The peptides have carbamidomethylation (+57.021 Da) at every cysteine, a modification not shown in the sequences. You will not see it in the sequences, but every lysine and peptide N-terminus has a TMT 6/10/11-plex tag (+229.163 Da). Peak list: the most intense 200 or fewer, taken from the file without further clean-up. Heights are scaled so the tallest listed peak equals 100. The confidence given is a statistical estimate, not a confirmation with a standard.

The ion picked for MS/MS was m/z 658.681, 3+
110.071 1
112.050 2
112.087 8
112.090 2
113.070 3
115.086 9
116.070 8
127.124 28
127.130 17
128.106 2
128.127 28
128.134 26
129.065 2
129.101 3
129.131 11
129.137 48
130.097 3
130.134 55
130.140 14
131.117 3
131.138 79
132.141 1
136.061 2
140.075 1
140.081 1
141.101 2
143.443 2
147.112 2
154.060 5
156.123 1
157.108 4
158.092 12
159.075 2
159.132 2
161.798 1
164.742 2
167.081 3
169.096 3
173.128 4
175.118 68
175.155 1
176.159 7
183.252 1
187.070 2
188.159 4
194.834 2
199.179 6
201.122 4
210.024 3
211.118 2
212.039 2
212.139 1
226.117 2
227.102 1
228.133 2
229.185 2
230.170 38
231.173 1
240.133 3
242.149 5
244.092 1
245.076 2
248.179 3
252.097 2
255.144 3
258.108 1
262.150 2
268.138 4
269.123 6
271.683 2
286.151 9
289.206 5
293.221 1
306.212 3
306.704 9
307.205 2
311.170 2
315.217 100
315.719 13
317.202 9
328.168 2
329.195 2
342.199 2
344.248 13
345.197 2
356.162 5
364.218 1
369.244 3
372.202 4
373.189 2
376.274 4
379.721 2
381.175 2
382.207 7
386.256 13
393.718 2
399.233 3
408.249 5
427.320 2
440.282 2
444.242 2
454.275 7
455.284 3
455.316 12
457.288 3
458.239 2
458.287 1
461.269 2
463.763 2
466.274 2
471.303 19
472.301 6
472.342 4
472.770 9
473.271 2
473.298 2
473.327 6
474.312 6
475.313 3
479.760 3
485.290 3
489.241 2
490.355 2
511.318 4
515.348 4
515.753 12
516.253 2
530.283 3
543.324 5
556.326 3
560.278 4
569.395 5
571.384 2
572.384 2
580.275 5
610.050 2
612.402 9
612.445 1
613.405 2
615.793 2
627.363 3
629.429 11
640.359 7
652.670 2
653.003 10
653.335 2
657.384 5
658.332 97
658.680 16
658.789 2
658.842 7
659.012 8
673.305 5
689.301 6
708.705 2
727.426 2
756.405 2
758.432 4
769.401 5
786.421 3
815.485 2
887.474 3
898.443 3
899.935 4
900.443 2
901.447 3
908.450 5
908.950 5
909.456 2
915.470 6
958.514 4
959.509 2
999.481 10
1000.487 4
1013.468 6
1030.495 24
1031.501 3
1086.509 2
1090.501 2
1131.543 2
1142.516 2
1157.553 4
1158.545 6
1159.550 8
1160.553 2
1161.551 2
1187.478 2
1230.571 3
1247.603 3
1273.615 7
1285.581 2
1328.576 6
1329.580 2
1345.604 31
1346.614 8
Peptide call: RAAEEEDEADPKR
ID confidence: 99%
Calculated monoisotopic mass: 1973.0220 Da; Bonds covered: 8 of 12; Source protein: Parathymosin (PTMS, P20962); Location: 81-93; Species: Homo sapiens; Observed mass: 1973.021 Da
Peak identities:
mz,ion
112.087,immonium R-NH3
127.124,reporter ion
127.130,reporter ion
128.127,reporter ion
128.134,reporter ion
129.131,reporter ion
129.137,reporter ion
130.134,reporter ion
130.140,reporter ion
131.138,reporter ion
132.141,reporter ion iso1
157.108,y1-H2O
158.092,y1-NH3
159.075,AD-CO internal
175.118,y1
187.070,AD internal
230.170,cleaved tag
231.173,cleaved tag iso1
245.076,ED internal
306.704,y3-NH3(2+)
307.205,y3-NH3(2+) iso1
315.217,y3(2+)
315.719,y3(2+) iso1
329.195,b4(2+)
364.218,y4-NH3(2+)
393.718,b5(2+)
408.249,y5(2+)
427.320,PK-CO internal
440.282,b2-NH3
455.316,PK internal
458.239,b6(2+)
463.763,y6-H2O(2+)
472.770,y6(2+)
473.271,y6(2+) iso1
511.318,b3-NH3
515.348,y2-NH3
515.753,b7(2+)
516.253,b7(2+) iso1
530.283,y7(2+)
580.275,b8(2+)
612.402,y3-NH3
613.405,y3-NH3 iso1
615.793,b9(2+)
629.429,y3
640.359,b4-NH3
652.670,precursor-H2O(3+)
653.003,precursor-NH3(3+)
653.335,precursor-NH3(3+) iso1
658.680,precursor(3+)
659.012,precursor(3+) iso1
673.305,b10(2+)
727.426,y4-NH3
758.432,a5
769.401,b5-NH3
786.421,b5
815.485,y5
887.474,a6
898.443,b6-NH3
915.470,b6
1013.468,b7-NH3
1030.495,b7
1031.501,b7 iso1
1142.516,b8-NH3
1230.571,b9
1328.576,b10-NH3
1329.580,b10-NH3 iso1
1345.604,b10
1346.614,b10 iso1

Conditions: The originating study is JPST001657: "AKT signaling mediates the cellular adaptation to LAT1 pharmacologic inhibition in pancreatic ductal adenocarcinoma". The sample analysed here came from Homo sapiens. Experimental condition: strain: MIA PaCa-2; material: cells. The digestion used trypsin. Spectra from Q Exactive.